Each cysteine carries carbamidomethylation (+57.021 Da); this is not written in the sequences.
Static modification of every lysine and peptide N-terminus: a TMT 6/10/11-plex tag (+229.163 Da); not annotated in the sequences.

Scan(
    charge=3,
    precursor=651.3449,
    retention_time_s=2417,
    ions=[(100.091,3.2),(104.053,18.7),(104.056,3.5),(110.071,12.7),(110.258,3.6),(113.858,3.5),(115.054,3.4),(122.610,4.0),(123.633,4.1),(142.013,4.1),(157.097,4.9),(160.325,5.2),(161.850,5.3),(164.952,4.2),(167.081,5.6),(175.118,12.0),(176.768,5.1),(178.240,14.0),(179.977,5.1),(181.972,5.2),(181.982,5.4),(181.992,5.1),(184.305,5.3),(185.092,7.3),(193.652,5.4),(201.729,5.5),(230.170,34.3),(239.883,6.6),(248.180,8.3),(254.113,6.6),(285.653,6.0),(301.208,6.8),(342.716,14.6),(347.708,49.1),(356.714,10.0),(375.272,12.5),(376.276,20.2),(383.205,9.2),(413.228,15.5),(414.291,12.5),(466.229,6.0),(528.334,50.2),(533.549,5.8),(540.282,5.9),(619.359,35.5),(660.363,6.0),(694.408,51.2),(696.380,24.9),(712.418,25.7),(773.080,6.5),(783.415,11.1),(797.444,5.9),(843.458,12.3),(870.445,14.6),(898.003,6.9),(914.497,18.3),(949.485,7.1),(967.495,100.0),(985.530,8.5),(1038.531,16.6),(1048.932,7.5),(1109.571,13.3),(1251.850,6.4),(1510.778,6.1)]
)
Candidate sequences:
1. AINPSMAAPSSPSLSHR 0.99
Mods: only the fixed ones
Chemical formula: C80[13C]4H139N24[15N]O26S
Share of listed intensity explained: 58%
Bonds covered: 11 of 16
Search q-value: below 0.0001
Protein match: Tensin 1 (TNS1, A0ABI7Y9K7)
Position in protein: 1365-1381
Order taken from the database: P4-S5, P12-H16
Peak annotations: 967.495: y9, 694.408: b5-H2O, 528.334: b3, 230.170: whole tag, 712.418: b5, 696.380: y6, 104.053: imm M, 914.497: b7, 1038.531: y10, 870.445: y8, 1109.571: y11, 110.071: imm H, 414.291: b2, 843.458: b6, 175.118: y1, 783.415: y7, 383.205: y7-H2O^2+, 985.530: b8, 185.092: int(PS), 949.485: y9-H2O, 301.208: b1, 167.081: int(PS-H2O), 157.097: int(PS-CO)

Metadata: Species sampled: Felis catus. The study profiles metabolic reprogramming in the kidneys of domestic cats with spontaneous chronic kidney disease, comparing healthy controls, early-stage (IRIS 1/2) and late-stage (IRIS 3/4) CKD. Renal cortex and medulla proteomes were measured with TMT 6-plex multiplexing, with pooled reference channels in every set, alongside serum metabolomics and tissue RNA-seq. The sample: material: kidney medulla. The proteins underwent trypsin digestion. Instrument = Orbitrap Fusion Lumos.